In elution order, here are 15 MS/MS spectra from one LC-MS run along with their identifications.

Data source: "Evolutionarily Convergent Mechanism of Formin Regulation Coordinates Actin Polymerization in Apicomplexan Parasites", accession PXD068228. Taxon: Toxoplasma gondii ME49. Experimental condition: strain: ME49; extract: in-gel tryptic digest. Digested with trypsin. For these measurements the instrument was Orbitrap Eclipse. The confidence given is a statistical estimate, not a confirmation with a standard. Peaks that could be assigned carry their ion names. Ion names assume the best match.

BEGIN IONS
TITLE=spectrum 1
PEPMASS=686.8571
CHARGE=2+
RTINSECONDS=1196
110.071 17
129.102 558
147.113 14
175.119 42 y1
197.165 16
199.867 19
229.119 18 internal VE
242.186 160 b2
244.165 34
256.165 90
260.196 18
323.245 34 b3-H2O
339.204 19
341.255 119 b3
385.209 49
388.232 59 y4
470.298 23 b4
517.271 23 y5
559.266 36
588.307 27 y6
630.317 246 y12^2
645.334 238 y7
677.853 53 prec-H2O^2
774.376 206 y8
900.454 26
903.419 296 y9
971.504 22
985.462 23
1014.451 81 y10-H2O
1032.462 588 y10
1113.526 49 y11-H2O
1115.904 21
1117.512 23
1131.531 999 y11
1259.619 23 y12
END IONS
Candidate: IKVEEEGAEAAAR (confidence 99%)
Precursor mass error: +0.2 ppm | Matched intensity: 77% | Cleavages seen: 10 of 12 | Species: Toxoplasma gondii

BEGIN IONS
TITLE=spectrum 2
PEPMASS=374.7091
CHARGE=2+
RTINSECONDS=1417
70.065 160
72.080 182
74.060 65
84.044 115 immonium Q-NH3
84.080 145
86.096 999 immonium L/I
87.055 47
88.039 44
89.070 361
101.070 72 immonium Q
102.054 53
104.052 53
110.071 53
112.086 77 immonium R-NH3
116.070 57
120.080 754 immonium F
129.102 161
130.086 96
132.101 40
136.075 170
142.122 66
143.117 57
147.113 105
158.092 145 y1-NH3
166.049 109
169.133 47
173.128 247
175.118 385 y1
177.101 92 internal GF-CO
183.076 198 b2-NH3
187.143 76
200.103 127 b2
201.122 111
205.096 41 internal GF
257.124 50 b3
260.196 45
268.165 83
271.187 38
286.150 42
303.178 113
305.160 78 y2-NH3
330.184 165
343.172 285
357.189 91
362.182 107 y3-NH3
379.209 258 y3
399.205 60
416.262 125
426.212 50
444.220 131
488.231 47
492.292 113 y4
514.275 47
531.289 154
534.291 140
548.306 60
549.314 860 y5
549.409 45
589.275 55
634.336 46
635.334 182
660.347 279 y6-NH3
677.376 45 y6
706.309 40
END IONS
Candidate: AQGLGFR (confidence 99%)
Precursor mass error: +1.2 ppm | Matched intensity: 51% | Cleavages seen: 5 of 6 | Species: Toxoplasma gondii

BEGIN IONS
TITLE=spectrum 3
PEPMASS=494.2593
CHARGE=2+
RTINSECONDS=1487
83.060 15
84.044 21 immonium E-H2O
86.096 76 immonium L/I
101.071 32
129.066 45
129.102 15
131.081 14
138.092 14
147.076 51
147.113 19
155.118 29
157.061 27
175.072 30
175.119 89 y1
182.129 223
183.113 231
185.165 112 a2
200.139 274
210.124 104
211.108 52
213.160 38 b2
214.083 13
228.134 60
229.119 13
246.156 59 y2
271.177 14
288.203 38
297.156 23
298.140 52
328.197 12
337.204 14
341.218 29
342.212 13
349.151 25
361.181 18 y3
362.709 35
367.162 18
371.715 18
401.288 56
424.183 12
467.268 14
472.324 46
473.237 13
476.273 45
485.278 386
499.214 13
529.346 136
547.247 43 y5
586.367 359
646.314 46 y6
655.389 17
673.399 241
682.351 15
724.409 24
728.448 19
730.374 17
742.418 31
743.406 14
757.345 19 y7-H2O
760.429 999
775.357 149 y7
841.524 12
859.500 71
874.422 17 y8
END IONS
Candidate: LVEVADDAR (confidence 90%)
Precursor mass error: +0.8 ppm | Matched intensity: 14% | Cleavages seen: 7 of 8 | Species: Toxoplasma gondii

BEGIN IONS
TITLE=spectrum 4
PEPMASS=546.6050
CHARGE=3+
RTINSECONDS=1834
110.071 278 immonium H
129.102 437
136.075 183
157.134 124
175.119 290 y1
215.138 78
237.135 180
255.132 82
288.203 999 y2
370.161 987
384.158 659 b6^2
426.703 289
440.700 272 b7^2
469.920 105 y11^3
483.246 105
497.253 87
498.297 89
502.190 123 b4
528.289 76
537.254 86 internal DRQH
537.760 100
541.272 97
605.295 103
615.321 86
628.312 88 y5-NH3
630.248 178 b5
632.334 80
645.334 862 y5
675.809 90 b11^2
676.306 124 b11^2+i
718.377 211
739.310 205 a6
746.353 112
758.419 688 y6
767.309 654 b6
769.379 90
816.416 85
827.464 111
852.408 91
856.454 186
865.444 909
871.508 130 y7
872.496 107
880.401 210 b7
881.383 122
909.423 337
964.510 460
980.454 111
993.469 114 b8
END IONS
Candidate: DDDRQHLINQDLR (confidence 99%)
Precursor mass error: +0.9 ppm | Matched intensity: 50% | Cleavages seen: 8 of 12 | Species: Toxoplasma gondii

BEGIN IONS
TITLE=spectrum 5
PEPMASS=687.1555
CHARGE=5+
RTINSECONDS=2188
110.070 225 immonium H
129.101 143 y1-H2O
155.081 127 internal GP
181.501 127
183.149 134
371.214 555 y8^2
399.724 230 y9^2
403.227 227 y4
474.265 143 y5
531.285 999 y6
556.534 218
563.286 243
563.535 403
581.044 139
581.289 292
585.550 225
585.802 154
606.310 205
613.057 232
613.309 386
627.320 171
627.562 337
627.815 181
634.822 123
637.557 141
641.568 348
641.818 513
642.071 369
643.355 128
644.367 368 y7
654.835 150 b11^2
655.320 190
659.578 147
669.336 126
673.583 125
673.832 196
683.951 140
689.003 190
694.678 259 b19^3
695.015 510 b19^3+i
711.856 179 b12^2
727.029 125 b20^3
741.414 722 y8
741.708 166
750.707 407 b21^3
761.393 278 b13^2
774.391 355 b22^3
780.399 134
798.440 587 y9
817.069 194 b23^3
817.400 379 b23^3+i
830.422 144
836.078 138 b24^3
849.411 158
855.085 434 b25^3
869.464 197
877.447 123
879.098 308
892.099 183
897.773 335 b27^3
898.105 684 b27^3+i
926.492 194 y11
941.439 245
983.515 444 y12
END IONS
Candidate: KGEEHHVQHLLNVHAASHGPAAQGGAGPLGAGAQK (confidence 99%)
Precursor mass error: +1.6 ppm | Matched intensity: 55% | Cleavages seen: 16 of 34 | Species: Toxoplasma gondii

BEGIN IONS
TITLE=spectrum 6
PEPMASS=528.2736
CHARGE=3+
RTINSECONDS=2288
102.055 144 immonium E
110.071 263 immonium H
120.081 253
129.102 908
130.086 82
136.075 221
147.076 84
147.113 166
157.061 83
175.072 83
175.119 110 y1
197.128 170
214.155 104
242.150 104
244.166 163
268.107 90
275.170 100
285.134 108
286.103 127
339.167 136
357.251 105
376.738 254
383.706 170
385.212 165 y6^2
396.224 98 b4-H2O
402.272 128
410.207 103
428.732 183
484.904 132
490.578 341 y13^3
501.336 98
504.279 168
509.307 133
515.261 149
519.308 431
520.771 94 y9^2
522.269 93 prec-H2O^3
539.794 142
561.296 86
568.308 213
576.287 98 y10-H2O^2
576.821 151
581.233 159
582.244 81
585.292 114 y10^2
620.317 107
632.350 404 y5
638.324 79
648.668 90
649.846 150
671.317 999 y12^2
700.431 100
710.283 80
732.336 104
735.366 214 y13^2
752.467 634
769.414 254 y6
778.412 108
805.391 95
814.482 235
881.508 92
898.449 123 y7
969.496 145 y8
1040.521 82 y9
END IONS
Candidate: LKGDEAAEHLAC[+57.0215]LR (confidence 99%)
Precursor mass error: +3.6 ppm | Matched intensity: 33% | Cleavages seen: 9 of 13 | Species: Toxoplasma gondii

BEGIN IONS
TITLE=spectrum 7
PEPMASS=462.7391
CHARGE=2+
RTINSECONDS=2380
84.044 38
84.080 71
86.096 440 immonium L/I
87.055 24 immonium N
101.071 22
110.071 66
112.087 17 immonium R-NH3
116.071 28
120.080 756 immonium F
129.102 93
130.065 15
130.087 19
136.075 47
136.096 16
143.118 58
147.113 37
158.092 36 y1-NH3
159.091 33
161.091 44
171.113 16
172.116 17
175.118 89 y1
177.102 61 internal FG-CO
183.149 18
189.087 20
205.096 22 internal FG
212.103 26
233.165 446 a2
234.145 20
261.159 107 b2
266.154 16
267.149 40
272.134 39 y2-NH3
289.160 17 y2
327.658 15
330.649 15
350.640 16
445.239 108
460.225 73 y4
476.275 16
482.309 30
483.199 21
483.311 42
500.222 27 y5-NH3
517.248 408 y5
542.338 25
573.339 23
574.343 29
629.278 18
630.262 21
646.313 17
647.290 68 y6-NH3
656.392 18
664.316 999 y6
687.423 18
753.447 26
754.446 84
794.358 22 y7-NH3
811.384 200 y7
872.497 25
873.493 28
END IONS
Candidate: LFFGGNNR (confidence 99%)
Precursor mass error: +2.5 ppm | Matched intensity: 74% | Cleavages seen: 6 of 7 | Species: Toxoplasma gondii

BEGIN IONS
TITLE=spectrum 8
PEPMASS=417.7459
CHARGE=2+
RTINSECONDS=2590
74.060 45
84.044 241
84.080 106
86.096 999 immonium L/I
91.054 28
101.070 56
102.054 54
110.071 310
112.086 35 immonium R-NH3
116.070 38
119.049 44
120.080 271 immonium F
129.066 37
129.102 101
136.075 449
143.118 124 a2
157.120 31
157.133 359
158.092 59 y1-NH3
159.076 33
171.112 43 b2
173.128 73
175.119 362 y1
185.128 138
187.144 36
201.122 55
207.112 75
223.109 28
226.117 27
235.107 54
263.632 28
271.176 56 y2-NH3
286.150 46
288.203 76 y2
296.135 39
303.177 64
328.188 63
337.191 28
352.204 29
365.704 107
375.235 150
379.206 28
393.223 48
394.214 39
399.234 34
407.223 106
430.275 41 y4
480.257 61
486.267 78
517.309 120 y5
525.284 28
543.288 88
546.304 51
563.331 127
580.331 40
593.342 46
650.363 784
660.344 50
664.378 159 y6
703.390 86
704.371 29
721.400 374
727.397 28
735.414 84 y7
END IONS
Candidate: VAFSAALR (confidence 95%)
Precursor mass error: +1.6 ppm | Matched intensity: 32% | Cleavages seen: 6 of 7 | Species: Toxoplasma gondii

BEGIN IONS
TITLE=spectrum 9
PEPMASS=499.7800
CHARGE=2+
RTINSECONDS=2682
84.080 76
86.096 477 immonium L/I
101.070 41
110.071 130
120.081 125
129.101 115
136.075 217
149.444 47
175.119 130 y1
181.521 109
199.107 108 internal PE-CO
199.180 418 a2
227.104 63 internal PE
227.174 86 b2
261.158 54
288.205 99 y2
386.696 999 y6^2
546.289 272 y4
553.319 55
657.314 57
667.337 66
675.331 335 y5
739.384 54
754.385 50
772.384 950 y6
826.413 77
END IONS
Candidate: LIPEEELR (confidence 99%)
Precursor mass error: +1.0 ppm | Matched intensity: 76% | Cleavages seen: 5 of 7 | Species: Toxoplasma gondii

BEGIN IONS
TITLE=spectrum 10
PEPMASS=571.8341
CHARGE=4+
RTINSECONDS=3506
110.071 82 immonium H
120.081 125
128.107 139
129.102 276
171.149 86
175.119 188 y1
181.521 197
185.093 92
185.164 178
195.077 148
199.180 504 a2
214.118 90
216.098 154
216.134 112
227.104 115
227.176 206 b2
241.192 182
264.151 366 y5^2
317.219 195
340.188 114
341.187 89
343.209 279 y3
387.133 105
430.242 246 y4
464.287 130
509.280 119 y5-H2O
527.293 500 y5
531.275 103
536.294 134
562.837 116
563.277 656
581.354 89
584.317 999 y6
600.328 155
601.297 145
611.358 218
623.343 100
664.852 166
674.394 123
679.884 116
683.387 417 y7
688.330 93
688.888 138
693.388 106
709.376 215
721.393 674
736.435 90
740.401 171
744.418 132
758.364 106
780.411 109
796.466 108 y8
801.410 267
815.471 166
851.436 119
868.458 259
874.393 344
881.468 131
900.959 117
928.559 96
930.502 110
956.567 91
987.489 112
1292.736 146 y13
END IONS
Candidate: LLGTVSGVHKPQGTLLVGPSPAR (confidence 90%)
Precursor mass error: +0.4 ppm | Matched intensity: 33% | Cleavages seen: 9 of 22 | Species: Toxoplasma gondii

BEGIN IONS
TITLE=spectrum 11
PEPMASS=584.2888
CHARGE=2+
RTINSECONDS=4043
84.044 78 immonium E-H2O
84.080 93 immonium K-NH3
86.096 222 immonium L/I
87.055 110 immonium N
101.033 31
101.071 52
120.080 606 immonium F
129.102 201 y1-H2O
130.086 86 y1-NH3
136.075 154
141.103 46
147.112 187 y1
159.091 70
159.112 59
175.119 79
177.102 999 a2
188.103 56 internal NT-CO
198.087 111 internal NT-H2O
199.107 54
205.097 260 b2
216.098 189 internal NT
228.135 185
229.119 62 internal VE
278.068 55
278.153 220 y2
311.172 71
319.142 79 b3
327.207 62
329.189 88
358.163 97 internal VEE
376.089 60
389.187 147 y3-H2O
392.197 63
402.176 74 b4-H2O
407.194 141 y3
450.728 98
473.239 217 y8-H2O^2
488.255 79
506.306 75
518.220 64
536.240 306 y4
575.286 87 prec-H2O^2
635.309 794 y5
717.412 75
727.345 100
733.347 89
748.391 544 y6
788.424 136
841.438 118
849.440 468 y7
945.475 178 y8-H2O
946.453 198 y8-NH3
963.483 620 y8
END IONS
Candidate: GFNTLVEEMK (confidence 99%)
Precursor mass error: -1.0 ppm | Matched intensity: 79% | Cleavages seen: 8 of 9 | Species: Toxoplasma gondii

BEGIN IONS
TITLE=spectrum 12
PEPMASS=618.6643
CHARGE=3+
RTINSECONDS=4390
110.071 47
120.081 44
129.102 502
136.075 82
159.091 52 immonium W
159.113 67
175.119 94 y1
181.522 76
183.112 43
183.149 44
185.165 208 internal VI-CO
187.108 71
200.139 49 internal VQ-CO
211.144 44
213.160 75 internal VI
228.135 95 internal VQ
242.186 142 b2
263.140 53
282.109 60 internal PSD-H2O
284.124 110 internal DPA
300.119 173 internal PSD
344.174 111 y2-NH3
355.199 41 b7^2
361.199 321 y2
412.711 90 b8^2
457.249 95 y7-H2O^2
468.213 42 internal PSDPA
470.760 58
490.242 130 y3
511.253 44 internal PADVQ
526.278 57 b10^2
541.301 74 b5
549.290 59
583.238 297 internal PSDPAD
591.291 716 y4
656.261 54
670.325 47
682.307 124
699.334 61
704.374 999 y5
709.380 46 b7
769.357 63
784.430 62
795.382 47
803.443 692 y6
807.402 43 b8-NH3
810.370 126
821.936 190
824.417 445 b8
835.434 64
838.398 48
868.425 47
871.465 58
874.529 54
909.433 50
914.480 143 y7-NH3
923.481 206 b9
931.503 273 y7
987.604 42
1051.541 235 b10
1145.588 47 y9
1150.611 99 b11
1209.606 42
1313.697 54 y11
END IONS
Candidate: LKPSDPADVQVITEWR (confidence 98%)
Precursor mass error: +1.5 ppm | Matched intensity: 73% | Cleavages seen: 11 of 15 | Species: Toxoplasma gondii

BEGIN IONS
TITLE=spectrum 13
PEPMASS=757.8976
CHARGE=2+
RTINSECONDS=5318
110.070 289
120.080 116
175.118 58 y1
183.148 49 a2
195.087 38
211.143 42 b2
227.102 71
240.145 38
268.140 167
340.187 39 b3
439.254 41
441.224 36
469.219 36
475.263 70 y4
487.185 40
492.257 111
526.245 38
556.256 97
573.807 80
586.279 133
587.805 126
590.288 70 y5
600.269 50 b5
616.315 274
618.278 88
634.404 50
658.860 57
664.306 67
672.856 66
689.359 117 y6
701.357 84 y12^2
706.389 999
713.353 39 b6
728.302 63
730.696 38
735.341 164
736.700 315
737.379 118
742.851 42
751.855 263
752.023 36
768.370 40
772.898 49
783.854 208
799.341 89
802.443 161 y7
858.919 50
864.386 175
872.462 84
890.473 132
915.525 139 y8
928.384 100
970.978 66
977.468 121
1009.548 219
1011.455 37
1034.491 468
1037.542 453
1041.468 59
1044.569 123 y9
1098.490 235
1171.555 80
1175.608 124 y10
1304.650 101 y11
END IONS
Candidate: LPEMELLVDSVNR (confidence 99%)
Precursor mass error: -0.3 ppm | Matched intensity: 16% | Cleavages seen: 10 of 12 | Species: Toxoplasma gondii

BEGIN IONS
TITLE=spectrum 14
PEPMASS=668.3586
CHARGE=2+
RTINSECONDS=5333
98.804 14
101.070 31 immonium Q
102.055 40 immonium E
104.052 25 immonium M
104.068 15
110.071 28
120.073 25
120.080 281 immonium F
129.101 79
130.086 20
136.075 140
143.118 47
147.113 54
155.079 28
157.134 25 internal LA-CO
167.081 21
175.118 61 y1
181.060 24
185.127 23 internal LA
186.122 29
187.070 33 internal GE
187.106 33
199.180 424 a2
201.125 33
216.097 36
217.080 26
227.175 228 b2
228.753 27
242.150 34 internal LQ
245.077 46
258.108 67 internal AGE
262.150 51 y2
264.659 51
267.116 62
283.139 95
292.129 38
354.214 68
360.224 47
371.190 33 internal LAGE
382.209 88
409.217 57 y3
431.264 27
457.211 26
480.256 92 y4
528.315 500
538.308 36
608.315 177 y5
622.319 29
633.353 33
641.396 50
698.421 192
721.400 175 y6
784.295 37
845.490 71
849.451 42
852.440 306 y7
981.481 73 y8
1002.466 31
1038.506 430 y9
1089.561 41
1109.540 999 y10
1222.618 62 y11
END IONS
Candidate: LLAGEMLQAFSR (confidence 99%)
Precursor mass error: +0.7 ppm | Matched intensity: 62% | Cleavages seen: 11 of 11 | Species: Toxoplasma gondii
Another precursor seems to contribute: MYQESYLDEFGIPANVK (3+), giving y1 at 147.113, y3 at 360.224, y4 at 431.264, y5 at 528.315, y6 at 641.396, y7 at 698.421, y8 at 845.490, y10 at 1089.561

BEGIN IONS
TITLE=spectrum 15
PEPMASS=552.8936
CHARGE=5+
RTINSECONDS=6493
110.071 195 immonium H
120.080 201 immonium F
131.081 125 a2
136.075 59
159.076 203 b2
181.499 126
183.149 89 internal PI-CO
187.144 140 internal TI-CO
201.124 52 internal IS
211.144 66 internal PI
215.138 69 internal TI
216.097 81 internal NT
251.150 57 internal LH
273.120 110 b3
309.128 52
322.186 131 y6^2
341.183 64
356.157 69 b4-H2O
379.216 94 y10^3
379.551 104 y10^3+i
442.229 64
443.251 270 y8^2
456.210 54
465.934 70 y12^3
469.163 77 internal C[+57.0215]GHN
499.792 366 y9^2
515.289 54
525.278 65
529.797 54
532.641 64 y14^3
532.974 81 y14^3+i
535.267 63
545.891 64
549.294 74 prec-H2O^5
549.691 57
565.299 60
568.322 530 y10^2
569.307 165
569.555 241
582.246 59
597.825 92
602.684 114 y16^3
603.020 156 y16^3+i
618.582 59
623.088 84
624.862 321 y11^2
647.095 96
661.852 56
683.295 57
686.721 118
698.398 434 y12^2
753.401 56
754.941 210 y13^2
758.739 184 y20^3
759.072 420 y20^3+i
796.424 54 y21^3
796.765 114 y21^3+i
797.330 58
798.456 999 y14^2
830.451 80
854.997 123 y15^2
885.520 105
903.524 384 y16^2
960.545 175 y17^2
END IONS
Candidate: TGNTIC[+57.0215]GHNPISIFLHLLEASGRPR (confidence 99%)
Precursor mass error: +1.0 ppm | Matched intensity: 76% | Cleavages seen: 15 of 24 | Species: Toxoplasma gondii